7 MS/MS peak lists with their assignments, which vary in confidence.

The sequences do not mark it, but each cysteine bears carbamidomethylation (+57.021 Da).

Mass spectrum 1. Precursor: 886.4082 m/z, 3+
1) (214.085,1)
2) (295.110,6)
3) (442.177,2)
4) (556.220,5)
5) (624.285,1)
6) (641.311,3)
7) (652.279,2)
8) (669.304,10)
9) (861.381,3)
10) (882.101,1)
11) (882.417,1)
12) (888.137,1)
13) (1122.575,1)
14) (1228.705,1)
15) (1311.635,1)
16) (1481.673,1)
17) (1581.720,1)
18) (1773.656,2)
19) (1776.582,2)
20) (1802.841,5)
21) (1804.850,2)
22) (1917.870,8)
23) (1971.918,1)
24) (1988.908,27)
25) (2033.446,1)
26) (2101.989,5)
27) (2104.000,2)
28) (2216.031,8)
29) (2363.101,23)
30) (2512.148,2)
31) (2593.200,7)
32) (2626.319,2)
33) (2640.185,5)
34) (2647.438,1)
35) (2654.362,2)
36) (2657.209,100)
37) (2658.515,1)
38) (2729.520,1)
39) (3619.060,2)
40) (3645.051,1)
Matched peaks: 861.381 y6 | 1311.635 y10 | 1802.841 y15 | 1917.870 y16 | 1988.908 y17 | 2101.989 y18 | 2216.031 y19 | 2363.101 y20 | 295.110 b2 | 442.177 b3 | 556.220 b4 | 669.304 b5 | 652.279 b5-NH3 | 641.311 a5 | 2657.209 p
Candidates:
* FM[Oxidation]FNIADGGFTELHSLWQNEER | 90%
Elemental formula: C119H169N31O37S
Matched intensity: 82%
Taxon: Mus musculus
Measured neutral mass: 2656.203 Da

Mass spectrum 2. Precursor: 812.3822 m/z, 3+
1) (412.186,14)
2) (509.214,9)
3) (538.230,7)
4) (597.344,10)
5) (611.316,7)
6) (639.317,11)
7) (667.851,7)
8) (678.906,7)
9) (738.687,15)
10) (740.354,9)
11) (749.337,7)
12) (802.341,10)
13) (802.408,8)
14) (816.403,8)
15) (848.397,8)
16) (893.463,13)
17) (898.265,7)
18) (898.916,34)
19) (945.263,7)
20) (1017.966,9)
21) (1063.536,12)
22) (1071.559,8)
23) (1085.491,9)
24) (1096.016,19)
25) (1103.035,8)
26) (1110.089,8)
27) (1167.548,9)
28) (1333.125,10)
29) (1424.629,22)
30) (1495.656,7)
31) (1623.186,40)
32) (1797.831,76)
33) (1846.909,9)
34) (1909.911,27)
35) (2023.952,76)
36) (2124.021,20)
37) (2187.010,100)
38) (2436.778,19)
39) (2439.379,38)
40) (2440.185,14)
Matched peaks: 538.230 y4 | 802.341 y6 | 1424.629 y11 | 1495.656 y12 | 848.397 y14++ | 898.916 y15++ | 1909.911 y16 | 2023.952 y17 | 2187.010 y18 | 1167.548 y19++ | 412.186 b3 | 639.317 b5 | 740.354 b6 | 1085.491 y18-NH3++ | 611.316 a5
Candidates:
* TFYNLTTVALHDWATYSEM[Oxidation]R | 99%
Elemental formula: C110H159N27O34S
Matched intensity: 48%
Taxon: Mus musculus
Measured neutral mass: 2434.125 Da

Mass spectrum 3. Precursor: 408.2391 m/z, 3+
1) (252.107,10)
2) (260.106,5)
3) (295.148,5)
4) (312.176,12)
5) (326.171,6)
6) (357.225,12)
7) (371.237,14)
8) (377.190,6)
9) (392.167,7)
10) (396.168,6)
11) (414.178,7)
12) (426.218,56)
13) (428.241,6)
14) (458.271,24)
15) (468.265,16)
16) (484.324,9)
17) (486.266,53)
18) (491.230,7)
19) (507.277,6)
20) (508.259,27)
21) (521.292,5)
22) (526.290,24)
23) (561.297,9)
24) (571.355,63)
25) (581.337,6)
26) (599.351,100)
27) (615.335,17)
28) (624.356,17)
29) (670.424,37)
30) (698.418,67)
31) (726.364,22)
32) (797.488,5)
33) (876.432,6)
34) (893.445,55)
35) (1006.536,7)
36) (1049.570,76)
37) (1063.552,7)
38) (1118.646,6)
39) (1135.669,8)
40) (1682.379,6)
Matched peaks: 312.176 y2 | 426.218 y3 | 624.356 y5 | 1135.669 y9 | 357.225 b3 | 486.266 b4 | 599.351 b5 | 698.418 b6 | 797.488 b7 | 295.148 y2-NH3 | 507.277 y4-H2O | 508.259 y4-NH3 | 1118.646 y9-NH3 | 581.337 b5-H2O | 458.271 a4 | 571.355 a5 | 670.424 a6 | 252.107 NH internal
Candidates:
* SLREIVVNHR | 99%
Elemental formula: C52H91N19O15
Matched intensity: 62%
Taxon: Mus musculus
Measured neutral mass: 1221.695 Da

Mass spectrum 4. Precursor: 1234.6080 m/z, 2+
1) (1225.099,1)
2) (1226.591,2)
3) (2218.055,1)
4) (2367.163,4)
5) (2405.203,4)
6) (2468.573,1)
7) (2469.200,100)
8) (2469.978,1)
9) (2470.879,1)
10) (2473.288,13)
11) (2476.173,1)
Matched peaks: 2218.055 y18
Candidates:
* LHNVFNDFLM[Oxidation]LSNTQFIENR | 60%
Measured neutral mass: 2467.201 Da

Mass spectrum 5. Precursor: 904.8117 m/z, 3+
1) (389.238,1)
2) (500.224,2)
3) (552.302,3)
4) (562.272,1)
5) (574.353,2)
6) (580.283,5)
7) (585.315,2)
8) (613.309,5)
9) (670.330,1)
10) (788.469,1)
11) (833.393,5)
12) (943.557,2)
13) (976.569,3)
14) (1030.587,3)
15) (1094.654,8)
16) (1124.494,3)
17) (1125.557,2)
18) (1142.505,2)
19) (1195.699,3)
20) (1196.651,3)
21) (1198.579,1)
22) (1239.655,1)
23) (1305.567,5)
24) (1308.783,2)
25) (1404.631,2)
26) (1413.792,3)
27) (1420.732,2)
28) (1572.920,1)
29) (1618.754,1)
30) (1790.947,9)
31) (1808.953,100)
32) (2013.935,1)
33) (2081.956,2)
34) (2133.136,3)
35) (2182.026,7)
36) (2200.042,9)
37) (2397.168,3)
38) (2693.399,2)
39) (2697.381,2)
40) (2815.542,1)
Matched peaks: 1094.654 y10 | 1195.699 y11 | 1308.783 y12 | 2133.136 y19 | 580.283 b5 | 1142.505 b10 | 1305.567 b11 | 1404.631 b12 | 1618.754 b14 | 562.272 b5-H2O | 1124.494 b10-H2O
Candidates:
* HNQSLPACSFYVITPSHSLTLLVK | 90%
Elemental formula: C123H194N32O35S
Matched intensity: 16%
Taxon: Mus musculus
Measured neutral mass: 2711.413 Da

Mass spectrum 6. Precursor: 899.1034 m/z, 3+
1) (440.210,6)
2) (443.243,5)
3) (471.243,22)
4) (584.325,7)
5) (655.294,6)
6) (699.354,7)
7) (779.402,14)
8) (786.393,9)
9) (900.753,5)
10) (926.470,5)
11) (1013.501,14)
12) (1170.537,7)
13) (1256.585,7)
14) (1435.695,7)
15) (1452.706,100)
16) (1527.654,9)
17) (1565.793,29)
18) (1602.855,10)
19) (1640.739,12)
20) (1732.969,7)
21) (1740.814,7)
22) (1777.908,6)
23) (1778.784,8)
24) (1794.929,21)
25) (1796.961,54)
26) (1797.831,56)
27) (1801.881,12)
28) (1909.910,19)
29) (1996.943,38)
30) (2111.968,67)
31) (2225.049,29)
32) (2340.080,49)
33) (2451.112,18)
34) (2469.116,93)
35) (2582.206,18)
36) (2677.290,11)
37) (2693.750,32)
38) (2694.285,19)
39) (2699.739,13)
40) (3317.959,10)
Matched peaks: 1527.654 y12 | 1640.739 y13 | 1909.910 y16 | 1996.943 y17 | 2111.968 y18 | 2225.049 y19 | 2340.080 y20 | 1170.537 y20++ | 2469.116 y21 | 2582.206 y22 | 471.243 b4 | 584.325 b5 | 699.354 b6 | 786.393 b7 | 2451.112 y21-H2O
Candidates:
* ILEDLDSLGVLVCYMHNHNHSTK | 90%
Elemental formula: C116H183N33O37S2
Matched intensity: 46%
Taxon: Mus musculus
Measured neutral mass: 2694.288 Da

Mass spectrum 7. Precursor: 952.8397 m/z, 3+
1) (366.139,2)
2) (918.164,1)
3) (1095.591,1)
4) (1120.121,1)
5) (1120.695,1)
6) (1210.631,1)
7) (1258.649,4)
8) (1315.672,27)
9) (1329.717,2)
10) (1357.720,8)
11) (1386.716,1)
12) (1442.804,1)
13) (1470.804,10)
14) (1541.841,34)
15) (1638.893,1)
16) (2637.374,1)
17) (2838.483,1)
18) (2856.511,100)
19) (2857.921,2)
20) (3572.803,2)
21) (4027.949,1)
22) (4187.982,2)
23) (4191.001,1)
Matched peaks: 1258.649 b10 | 1470.804 b12 | 1541.841 b13 | 1638.893 b14 | 1442.804 a12
Candidates:
* TKPFHRKFSELVAPGHVQWM[Oxidation]AVFK | 60%
Measured neutral mass: 2855.497 Da

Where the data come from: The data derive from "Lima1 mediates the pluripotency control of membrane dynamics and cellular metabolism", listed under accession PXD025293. This one is from Mus musculus. Digestion: trypsin. The instrument in this experiment was timsTOF Pro. Processing: isotope clusters collapsed and converted to charge 1; other peaks left as measured.